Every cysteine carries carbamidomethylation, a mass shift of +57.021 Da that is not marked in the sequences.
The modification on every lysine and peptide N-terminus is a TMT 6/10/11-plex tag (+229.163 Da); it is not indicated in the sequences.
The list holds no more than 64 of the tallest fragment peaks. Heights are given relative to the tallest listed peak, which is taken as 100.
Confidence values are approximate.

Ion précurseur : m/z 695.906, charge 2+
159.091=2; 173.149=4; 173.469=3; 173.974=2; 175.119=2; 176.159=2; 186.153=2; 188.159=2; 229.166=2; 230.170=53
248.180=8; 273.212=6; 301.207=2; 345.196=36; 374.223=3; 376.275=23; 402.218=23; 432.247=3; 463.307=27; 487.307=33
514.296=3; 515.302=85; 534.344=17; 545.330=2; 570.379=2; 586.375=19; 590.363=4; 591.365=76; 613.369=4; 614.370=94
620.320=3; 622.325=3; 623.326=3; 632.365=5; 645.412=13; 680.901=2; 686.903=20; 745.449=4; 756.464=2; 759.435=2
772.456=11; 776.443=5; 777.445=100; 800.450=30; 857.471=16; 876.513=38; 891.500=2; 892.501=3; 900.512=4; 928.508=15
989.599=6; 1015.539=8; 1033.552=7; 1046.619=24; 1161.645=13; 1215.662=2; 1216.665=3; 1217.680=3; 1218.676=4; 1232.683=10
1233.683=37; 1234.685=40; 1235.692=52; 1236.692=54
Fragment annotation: 376.275: y1 +K; 463.307: y2 +S; 534.344: y3 +A; 591.365: y4 +G; 777.445: y5 +W; 876.513: y6 +V; 989.599: y7 +L; 1046.619: y8 +G; 345.196: b1 +D; 402.218: b2 +G; 515.302: b3 +L; 614.370: b4 +V; 800.450: b5 +W; 857.471: b6 +G; 928.508: b7 +A; 1015.539: b8 +S; 759.435: y5-H2O; 374.223: a2; 487.307: a3; 586.375: a4; 772.456: a5; 900.512: a7; 686.903: precursor-H2O 2+; 159.091: imm W; 230.170: whole tag
Leading candidate: DGLVWGASK
Assignment confidence: 99%
Modifications: only the fixed ones
Cleavages seen: 8 of 8
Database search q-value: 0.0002
Protein match: Elongation factor 1-beta (CTHT_0047780, G0SAU1)
Protein positions: 169-177
Neutral mass: 1389.797 Da
Order not shown by the fragments: none

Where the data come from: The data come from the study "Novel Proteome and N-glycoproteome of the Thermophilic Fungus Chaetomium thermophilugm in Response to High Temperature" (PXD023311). Derived from Thermochaetoides thermophila. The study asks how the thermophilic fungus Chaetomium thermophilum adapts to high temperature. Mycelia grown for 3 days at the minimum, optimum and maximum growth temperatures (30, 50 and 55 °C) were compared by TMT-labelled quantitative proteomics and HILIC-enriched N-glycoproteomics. Digest: trypsin. How were the spectra acquired? On Q Exactive Plus, using HCD.